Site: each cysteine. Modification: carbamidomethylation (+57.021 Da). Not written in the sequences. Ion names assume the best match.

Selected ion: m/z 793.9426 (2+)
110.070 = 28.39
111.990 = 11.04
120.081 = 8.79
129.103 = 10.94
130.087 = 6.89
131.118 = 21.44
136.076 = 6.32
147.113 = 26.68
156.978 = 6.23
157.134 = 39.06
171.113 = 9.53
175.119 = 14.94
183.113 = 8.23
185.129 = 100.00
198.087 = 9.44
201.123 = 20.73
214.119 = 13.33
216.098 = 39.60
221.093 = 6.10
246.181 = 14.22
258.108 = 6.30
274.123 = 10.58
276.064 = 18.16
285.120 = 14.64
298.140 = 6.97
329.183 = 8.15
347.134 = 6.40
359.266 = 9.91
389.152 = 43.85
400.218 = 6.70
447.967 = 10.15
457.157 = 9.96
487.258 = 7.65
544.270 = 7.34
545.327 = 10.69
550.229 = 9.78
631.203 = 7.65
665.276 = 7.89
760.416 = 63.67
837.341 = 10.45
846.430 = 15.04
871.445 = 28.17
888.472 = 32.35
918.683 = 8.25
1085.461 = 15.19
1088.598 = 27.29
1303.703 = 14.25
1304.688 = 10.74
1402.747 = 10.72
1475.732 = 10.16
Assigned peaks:
147.113 y1
246.181 y2
359.266 y3
545.327 y5
760.416 y8
888.472 y9
1088.598 y11
1303.703 y13
1402.747 y14
185.129 b2
129.103 y1-H2O
130.087 y1-NH3
871.445 y9-NH3
157.134 a2
171.113 internal AV
183.113 internal SI-H2O
198.087 internal NT-H2O
201.123 internal SI
214.119 internal VN
216.098 internal NT
258.108 internal AAD
329.183 internal SIQ
Peptide candidates: {"IAVNTSIQGSAADIVK": "99%"}
Modified residues: none
Molecular formula: C68H119N19O24
Monoisotopic mass: 1585.8675 Da
Mass error: +2.0 ppm
Bond coverage: 9 of 15
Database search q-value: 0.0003
Probable co-eluting peptide: LCDLFTGETACDGK [z=2] - b2 274.123, b3 389.152, y5 550.229, y8 837.341, y10 1085.461

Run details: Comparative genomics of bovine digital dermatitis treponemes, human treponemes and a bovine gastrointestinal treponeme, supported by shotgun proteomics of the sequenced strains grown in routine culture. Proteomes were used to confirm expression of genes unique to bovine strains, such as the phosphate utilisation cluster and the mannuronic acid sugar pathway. The sample: organism: Treponema pedis; material: cell pellet. Protease used: trypsin. The measurements were made on Q Exactive.